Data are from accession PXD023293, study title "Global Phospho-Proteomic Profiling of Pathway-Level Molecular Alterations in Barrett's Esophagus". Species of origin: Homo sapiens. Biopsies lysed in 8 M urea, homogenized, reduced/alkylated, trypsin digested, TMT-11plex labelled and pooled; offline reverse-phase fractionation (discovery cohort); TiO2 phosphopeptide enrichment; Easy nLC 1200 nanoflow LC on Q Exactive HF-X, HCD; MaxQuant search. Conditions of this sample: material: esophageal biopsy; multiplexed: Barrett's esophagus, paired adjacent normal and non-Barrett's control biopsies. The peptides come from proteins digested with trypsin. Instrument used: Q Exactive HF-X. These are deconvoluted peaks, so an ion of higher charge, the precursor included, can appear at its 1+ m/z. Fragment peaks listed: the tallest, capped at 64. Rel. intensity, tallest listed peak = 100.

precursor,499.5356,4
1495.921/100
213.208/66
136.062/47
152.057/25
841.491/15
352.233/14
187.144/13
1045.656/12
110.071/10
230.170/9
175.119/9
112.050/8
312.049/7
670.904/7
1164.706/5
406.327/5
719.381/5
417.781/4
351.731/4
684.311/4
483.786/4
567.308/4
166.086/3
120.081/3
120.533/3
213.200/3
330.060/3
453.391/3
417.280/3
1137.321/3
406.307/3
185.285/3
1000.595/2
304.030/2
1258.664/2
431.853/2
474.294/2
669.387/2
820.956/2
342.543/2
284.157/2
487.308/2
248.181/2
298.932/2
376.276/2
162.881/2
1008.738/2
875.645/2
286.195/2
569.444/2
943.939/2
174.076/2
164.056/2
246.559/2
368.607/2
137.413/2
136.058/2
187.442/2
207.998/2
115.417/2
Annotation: 175.12: y1, 1045.66: y7, 567.31: b3, 284.16: b3 2+, 1164.71: y8-H2O, 110.07: imm H, 230.17: whole tag
Call: (tmt)-HAEM(ox)VHTGLK(tmt)LER
Confidence: 90%
Modified residues: a TMT 6/10/11-plex tag on the N-terminus, oxidation on M4 and a TMT 6/10/11-plex tag on K10
Chemical formula: C81[13C]8H149N23[15N]2O24S
Calculated monoisotopic mass: 1994.1137 Da
Error: -0.2 ppm
Matched intensity: 11%
Backbone bonds with an ion: 3 of 12
Protein's organism: Homo sapiens
Neutral mass: 1994.113 Da